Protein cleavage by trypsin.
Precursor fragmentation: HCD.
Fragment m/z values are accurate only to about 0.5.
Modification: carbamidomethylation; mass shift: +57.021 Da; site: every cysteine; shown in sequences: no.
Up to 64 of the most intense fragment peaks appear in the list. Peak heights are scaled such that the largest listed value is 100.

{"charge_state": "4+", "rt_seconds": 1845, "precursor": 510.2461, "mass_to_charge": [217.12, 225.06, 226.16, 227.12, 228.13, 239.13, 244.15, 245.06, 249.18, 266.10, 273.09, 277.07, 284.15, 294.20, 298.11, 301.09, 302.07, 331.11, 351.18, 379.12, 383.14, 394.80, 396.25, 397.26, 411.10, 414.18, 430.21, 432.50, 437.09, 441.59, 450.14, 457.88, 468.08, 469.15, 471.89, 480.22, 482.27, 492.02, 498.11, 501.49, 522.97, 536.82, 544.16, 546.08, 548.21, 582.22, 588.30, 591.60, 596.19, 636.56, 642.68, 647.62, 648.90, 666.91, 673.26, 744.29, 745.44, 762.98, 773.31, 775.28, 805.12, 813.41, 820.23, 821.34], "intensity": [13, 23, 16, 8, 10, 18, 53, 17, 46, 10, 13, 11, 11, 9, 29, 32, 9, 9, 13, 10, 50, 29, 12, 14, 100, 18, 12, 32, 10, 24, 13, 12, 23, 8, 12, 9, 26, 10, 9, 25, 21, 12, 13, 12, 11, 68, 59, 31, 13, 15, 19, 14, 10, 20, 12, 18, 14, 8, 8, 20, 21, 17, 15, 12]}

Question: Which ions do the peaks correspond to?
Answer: y2 +PK at 244.15, y3 +W at 430.21, y4 +N at 544.16, y5 +E at 673.26, y6 +F at 820.23, y8(2+) +SH at 522.97, y9(2+) +H at 591.60, y10(3+) +L at 432.50, y14(3+) at 588.30, b2 +LY at 277.07, b3 +H at 414.18, b6 +TND at 744.29, b13(2+) at 805.12, a2 at 249.18

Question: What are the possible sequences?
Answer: LYHTNDLHSHFENWPK
Assignment confidence: very strong

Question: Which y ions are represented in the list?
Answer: y2, y3, y4, y5, y6, y8, y9, y10 and y14.

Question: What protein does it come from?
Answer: Uncharacterized metallophosphoesterase YunD (yunD, O32133), residues 7 to 22.

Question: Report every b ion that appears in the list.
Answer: b2, b3, b6 and b13.